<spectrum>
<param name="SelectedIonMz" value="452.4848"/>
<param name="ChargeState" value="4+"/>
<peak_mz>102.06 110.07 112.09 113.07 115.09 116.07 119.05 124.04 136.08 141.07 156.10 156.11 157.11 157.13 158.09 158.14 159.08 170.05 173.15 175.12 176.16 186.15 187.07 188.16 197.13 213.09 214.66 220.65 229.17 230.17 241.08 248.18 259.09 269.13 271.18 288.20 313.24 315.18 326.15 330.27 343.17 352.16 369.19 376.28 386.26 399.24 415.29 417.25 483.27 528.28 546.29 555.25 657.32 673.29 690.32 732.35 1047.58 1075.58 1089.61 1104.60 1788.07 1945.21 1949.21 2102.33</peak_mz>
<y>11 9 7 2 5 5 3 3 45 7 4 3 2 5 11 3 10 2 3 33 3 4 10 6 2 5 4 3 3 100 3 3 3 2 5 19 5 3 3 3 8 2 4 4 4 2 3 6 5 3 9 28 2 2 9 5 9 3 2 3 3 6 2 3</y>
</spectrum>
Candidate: GERPDYK[TMT6plex]GEEELR (99%)
Mods: a TMT 6/10/11-plex tag on K7
Monoisotopic mass: 1805.9111 Da
Share of listed intensity explained: 72%
Bond coverage: 9 of 12
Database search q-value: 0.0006
Source protein: Serine/arginine repetitive matrix protein 2 (SRRM2, Q9UQ35)
Observed mass: 1805.910 Da
Order not fixed by the main ion series: G1-E2, P4-D5, G8-E9
Peak annotations: tag ion (230.17), Y immonium (136.08), y1 (175.12), b5 (555.25), y2 (288.20), E immonium (102.06), y1-NH3 (158.09), a2 (159.08), b2 (187.07), y4 (546.29), a7 (1047.58), b3 (343.17), R-NH3 immonium (112.09), y3 (417.25), y6 (732.35), y2-NH3 (271.18), internal-PD (213.09), internal-RPD (369.19), internal-EE-H2O (241.08), y4-H2O (528.28), b7 (1075.58), internal-EE (259.09), internal-K[TMT6plex]G (415.29), a3 (315.18), b3-NH3 (326.15), b5-H2O 2+ (269.13), y5-H2O (657.32), y1-H2O (157.11), y3-H2O (399.24), y7 (1089.61)

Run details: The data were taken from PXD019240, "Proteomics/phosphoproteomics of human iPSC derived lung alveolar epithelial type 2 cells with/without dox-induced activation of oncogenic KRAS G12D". The biological source of the sample is Homo sapiens. Experimental condition: strain: iPSC line with NKX2-1 GFP and SFTPC tdTomato reporters; material: iPSC-derived alveolar epithelial type 2 cells; genotype: doxycycline-inducible KRAS G12D in AAVS1; extract: whole proteome; tmt mix: doxycycline vs vehicle. Digestion was done with trypsin. Acquired on Q Exactive HF-X. Multiply charged fragments may be listed at their singly charged m/z, since the data were charge-deconvoluted.